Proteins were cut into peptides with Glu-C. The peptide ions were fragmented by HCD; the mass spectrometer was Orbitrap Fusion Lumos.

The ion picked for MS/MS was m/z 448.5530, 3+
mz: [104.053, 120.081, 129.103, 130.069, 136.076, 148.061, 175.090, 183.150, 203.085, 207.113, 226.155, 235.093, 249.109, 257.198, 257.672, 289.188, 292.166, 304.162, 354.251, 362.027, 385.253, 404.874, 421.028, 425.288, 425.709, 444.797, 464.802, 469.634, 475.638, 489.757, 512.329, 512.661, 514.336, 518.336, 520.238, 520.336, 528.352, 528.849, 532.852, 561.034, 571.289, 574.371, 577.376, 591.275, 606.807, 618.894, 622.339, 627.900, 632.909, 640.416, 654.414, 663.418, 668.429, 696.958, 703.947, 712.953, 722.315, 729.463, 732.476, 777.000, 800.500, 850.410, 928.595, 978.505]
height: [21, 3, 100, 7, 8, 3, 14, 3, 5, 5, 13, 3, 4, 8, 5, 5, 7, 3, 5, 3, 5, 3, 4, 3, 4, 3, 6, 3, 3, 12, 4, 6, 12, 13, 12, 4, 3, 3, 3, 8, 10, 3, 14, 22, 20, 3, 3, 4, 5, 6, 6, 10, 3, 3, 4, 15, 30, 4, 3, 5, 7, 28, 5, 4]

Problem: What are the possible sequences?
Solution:
- MAYKKMASERE (prob. 0.99)

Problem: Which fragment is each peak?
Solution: 148.06: y1+ +E, 304.16: y2+ +R, 520.24: y4+ +SE, 591.28: y5+ +A, 722.32: y6+ +M, 850.41: y7+ +K, 425.71: y7++, 978.51: y8+ +K, 489.76: y8++, 571.29: y9++ +Y, 606.81: y10++ +A, 404.87: y10+++, 203.09: b2+ +MA, 622.34: b5+ +YKK, 175.09: a2+, 104.05: imm(M), 136.08: imm(Y)